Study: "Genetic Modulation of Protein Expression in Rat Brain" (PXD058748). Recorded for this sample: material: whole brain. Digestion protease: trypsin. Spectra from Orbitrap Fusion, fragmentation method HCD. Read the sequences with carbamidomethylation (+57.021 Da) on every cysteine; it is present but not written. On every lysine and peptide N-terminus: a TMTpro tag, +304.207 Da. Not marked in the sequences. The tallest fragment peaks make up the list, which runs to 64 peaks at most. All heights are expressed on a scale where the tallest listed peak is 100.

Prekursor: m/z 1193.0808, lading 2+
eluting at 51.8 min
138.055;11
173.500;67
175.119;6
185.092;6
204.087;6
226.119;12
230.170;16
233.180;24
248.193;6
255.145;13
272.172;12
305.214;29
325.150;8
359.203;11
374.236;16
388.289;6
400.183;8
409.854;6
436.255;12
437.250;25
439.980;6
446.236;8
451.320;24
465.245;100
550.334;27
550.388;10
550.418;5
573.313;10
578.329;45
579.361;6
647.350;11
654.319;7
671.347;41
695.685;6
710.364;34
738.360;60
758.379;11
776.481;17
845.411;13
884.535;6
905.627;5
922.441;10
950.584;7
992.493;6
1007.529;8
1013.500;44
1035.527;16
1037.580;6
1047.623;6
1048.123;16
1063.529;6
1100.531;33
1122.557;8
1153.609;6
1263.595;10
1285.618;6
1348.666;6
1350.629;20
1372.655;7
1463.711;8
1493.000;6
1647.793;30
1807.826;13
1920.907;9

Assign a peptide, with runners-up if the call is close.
{"CICPSLSYSPASSPQSSPR": "99%"}

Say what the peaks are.
175.119: y1
185.092: int(PS)
226.119: int(PQ)
255.145: y2-NH3
272.172: y2
305.214: cleaved tag
359.203: y3
400.183: int(SSPQ)
437.250: a1
446.236: y4
465.245: b1
550.334: a2
578.329: b2
654.319: y6-NH3
671.347: y6
710.364: a3
738.360: b3
758.379: y7
845.411: y8
922.441: b5
1007.529: a6
1013.500: y10
1035.527: b6
1100.531: y11
1122.557: b7
1263.595: y12
1285.618: b8
1350.629: y13
1372.655: b9
1463.711: y14
1647.793: y16
1807.826: y17
1920.907: y18

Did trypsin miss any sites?
None were missed.

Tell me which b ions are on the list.
b1, b2, b3, b5, b6, b7, b8 and b9.

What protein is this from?
Calcium/calmodulin-dependent protein kinase kinase 2 (Camkk2, O88831), residues 120 to 138.